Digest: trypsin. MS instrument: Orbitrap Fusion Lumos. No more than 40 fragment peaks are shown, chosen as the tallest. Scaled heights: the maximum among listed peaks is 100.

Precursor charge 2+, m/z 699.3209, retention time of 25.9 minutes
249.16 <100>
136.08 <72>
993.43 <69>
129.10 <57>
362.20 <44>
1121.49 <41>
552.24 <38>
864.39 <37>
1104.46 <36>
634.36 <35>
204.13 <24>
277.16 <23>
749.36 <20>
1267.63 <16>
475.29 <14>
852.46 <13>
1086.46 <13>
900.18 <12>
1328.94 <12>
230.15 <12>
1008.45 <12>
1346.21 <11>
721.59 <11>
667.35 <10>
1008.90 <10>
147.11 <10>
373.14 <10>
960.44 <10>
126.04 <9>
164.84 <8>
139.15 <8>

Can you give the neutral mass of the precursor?
Multiplying (m/z − 1.00728) by 2 gives a neutral mass of 1396.627 Da.

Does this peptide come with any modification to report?
Affirmative: carbamidomethylation on C6.

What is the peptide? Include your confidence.
YLQEDC[Carbamidomethyl]NINTK
Confidence: very strong, 99%

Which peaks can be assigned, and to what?
- a2, 249.16
- imm(Y), 136.08
- y8, 993.43
- y1-H2O, 129.10
- y3, 362.20
- y9, 1121.49
- y9-H2O^2, 552.24
- y7, 864.39
- y9-NH3, 1104.46
- b2, 277.16
- y6, 749.36
- y4, 475.29
- y2-H2O, 230.15
- y1, 147.11
- int QED, 373.14

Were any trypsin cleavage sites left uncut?
There are none.

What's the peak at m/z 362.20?
m/z 362.20 is identified as y3, representing the last 3 residues (NTK), charge 1+.

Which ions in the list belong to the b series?
b2.